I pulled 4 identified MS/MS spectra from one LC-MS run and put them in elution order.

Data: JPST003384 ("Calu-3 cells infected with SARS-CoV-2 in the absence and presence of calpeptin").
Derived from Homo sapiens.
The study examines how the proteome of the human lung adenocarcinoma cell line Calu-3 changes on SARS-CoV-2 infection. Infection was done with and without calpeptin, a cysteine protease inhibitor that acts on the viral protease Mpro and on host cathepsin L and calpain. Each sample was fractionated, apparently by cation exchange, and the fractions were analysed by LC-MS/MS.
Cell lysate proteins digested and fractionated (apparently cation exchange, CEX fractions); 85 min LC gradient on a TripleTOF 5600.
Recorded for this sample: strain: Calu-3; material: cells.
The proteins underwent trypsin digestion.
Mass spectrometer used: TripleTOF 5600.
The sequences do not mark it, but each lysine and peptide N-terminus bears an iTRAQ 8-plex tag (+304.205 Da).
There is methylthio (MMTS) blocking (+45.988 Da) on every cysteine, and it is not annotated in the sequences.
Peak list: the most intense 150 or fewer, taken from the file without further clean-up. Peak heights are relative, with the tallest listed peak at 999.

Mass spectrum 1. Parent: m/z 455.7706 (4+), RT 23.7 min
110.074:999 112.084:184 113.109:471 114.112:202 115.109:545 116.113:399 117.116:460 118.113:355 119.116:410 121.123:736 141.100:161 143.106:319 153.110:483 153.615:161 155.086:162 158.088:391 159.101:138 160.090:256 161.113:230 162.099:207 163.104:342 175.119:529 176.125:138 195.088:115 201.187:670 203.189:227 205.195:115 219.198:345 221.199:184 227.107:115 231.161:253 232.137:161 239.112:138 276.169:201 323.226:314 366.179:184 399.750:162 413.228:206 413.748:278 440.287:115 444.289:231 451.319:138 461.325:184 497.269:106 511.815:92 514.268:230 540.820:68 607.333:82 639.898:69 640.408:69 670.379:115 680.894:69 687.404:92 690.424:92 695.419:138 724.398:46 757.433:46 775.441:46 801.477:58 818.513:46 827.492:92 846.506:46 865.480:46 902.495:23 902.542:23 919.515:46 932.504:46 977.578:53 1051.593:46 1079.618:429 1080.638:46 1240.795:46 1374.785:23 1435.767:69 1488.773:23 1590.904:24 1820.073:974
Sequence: RPERPVGPLTHTR (high, 99%)
PTMs: only the fixed ones | Calculated monoisotopic mass: 1819.0484 Da | Share of listed intensity explained: 41% | Cleavages seen: 7 of 12 | Order taken from the database: P2-E3, R4-G7, P8-L9
Fragment ions: 110.074 -> imm H; 113.109 -> reporter ion; 114.112 -> reporter ion; 115.109 -> reporter ion; 116.113 -> reporter ion; 117.116 -> reporter ion; 118.113 -> reporter ion; 119.116 -> reporter ion; 175.119 -> y1; 176.125 -> y1 M+1; 231.161 -> b1 2+; 276.169 -> y2; 413.228 -> y3; 413.748 -> b4-NH3 2+; 511.815 -> b6-NH3 2+; 514.268 -> y4; 670.379 -> b3-NH3; 687.404 -> b3; 695.419 -> b10-H2O 2+; 724.398 -> y6; 1079.618 -> b7-NH3

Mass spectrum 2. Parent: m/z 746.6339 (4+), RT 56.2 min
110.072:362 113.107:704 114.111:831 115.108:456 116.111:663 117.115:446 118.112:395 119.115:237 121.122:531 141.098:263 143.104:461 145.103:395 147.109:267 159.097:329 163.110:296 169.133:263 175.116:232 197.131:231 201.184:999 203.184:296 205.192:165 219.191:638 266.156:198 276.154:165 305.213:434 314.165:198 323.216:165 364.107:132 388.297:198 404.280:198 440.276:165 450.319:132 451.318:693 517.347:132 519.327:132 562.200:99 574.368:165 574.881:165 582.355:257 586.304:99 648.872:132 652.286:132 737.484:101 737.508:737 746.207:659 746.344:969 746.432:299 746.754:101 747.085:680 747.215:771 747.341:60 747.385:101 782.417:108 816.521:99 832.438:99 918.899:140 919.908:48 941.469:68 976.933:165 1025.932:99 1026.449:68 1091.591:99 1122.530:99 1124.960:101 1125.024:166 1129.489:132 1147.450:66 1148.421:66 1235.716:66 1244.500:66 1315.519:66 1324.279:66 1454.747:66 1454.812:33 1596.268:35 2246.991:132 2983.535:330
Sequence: KPVVDCVVSVPCFYTDAERR (fairly high, 90%)
PTMs: only the fixed ones | Calculated monoisotopic mass: 2982.5049 Da | Share of listed intensity explained: 33% | Cleavages seen: 7 of 19 | Order taken from the database: P2-V3, V4-D5, V7-V10, P11-D16, A17-R19
Fragment ions: 113.107 -> reporter ion; 114.111 -> reporter ion; 115.108 -> reporter ion; 116.111 -> reporter ion; 117.115 -> reporter ion; 118.112 -> reporter ion; 119.115 -> reporter ion; 121.122 -> reporter ion; 175.116 -> y1; 266.156 -> y4 2+; 305.213 -> intact tag; 574.368 -> b5 2+; 648.872 -> b6 2+; 652.286 -> y10 2+; 737.508 -> b1; 918.899 -> y15 2+; 1025.932 -> y17 2+; 2246.991 -> y19

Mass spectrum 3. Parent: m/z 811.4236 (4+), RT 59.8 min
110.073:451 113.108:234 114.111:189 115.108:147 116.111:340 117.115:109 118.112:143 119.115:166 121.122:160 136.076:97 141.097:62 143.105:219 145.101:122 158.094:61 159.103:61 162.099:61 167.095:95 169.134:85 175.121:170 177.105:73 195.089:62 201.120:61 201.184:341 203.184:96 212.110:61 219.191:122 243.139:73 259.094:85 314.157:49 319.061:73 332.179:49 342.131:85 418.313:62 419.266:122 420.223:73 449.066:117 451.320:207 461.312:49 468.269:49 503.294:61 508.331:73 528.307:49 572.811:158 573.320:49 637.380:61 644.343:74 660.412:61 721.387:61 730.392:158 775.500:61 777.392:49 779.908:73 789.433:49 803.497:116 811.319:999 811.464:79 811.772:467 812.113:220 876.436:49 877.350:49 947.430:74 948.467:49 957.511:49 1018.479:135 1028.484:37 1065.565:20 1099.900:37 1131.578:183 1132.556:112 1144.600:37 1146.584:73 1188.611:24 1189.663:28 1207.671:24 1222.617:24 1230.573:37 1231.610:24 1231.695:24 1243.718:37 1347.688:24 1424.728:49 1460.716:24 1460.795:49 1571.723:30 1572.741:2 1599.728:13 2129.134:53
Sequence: RATVAPEDVSEVIFGHVLAAGCGQNPVR (fairly high, 90%)
PTMs: only the fixed ones | Calculated monoisotopic mass: 3241.6643 Da | Share of listed intensity explained: 33% | Cleavages seen: 8 of 27 | Order taken from the database: A2-A5, P6-D8, S10-E11, I13-A19, A20-V27
Fragment ions: 110.073 -> imm H; 113.108 -> reporter ion; 114.111 -> reporter ion; 115.108 -> reporter ion; 116.111 -> reporter ion; 117.115 -> reporter ion; 118.112 -> reporter ion; 119.115 -> reporter ion; 121.122 -> reporter ion; 158.094 -> y1-NH3; 175.121 -> y1; 342.131 -> PED internal; 461.312 -> b1; 572.811 -> b8 2+; 721.387 -> b11-H2O 2+; 730.392 -> b11 2+; 779.908 -> b12 2+; 803.497 -> b5; 947.430 -> y9; 948.467 -> y18-NH3 2+; 1243.718 -> b9

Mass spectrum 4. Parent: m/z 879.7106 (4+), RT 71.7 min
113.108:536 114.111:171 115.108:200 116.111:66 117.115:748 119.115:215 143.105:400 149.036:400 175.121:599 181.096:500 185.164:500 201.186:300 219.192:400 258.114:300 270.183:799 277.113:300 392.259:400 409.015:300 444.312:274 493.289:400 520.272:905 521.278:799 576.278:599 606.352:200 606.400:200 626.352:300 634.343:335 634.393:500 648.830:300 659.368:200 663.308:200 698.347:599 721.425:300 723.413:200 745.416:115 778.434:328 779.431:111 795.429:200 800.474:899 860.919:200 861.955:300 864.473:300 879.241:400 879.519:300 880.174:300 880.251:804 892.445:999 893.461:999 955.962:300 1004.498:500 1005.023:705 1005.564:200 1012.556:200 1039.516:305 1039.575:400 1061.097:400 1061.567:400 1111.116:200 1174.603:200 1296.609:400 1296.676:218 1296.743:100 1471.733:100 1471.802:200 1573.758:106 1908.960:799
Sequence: SELSGNFEQVIVGMMTPTVLYDVQELRR (fairly high, 90%)
PTMs: only the fixed ones | Calculated monoisotopic mass: 3514.8107 Da | Share of listed intensity explained: 28% | Cleavages seen: 7 of 27 | Order taken from the database: S1-G5, N6-F7, E8-V12, G13-M15, T16-D22, V23-E25, L26-R27
Fragment ions: 113.108 -> reporter ion; 114.111 -> reporter ion; 115.108 -> reporter ion; 116.111 -> reporter ion; 117.115 -> reporter ion; 119.115 -> reporter ion; 175.121 -> y1; 270.183 -> IVG internal; 444.312 -> y3; 493.289 -> a2; 778.434 -> b5; 779.431 -> b5 M+1; 795.429 -> y13 2+; 800.474 -> y6; 1039.516 -> b7; 1174.603 -> y9-NH3; 1471.802 -> y12-NH3; 1908.960 -> y16